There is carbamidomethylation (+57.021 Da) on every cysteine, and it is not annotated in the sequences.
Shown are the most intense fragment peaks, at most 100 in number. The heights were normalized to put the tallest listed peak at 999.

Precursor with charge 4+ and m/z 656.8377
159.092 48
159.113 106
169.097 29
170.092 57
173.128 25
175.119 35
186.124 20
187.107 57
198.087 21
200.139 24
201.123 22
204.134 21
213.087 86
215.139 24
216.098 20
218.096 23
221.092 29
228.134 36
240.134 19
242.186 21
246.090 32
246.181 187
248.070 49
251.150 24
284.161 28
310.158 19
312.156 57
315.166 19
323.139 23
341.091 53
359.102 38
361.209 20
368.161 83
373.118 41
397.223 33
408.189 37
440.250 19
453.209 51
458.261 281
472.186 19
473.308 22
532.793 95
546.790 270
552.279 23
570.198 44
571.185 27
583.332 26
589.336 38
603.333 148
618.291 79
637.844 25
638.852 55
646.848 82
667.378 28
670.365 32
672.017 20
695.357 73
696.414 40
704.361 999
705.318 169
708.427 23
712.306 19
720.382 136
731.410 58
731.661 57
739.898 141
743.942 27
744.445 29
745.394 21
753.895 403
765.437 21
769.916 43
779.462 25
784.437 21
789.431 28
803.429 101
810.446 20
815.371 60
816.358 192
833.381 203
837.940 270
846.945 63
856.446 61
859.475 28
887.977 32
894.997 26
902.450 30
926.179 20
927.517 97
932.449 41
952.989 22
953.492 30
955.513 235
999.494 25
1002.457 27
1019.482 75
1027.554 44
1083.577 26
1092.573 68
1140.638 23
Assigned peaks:
* 246.181 = y2+
* 361.209 = y3+
* 458.261 = y4+
* 618.291 = y5+
* 705.318 = y6+
* 833.381 = y7+
* 932.449 = y8+
* 1019.482 = y9+
* 583.332 = b5+
* 696.414 = b6+
* 856.446 = b7+
* 955.513 = b8+
* 1092.573 = b9+
* 546.790 = b9++
* 603.333 = b10++
* 646.848 = b11++
* 704.361 = b12++
* 753.895 = b13++
* 803.429 = b14++
* 846.945 = b15++
* 440.250 = y4-H2O+
* 815.371 = y7-H2O+
* 816.358 = y7-NH3+
* 408.189 = y7-H2O++
* 1002.457 = y9-NH3+
* 637.844 = b11-H2O++
* 695.357 = b12-H2O++
* 837.940 = b15-H2O++
* 927.517 = a8+
* 159.113 = int(VS-CO)
* 169.097 = int(VS-H2O)
* 173.128 = int(LS-CO)
* 187.107 = int(VS)
* 198.087 = int(QS-H2O)
* 200.139 = int(NL-CO)
* 201.123 = int(LS)
* 213.087 = int(PD)
* 216.098 = int(QS)
* 228.134 = int(NL)
* 248.070 = int(SC)
* 251.150 = int(HL)
* 312.156 = int(PDV)
* 315.166 = int(SVQ)
* 373.118 = int(CPD)
* 453.209 = int(HLSD)
* 472.186 = int(CPDV)
Peptide: VVRNNLCVHLSDVVSVQSCPDVK, probability 99%
PTMs: only the fixed ones | Molecular formula: C110H186N34O36S2 | Theoretical neutral mass: 2623.3210 Da | Precursor mass error: +0.2 ppm | Intensity explained: 72% | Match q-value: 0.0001 | Precursor neutral mass: 2623.322 Da | Order not fixed by the main ion series: V1-N5, V22-K23

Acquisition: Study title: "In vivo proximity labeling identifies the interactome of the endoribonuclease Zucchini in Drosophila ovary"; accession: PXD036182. Sample: Drosophila melanogaster. Sample details: material: ovary; genotype: transgenic Zucchini-TurboID; treatment: bait: Zucchini-TurboID; extract: streptavidin-enriched biotinylated peptides. Cleavage enzyme: trypsin. The mass spectrometer used was Orbitrap Eclipse, with HCD as the fragmentation method.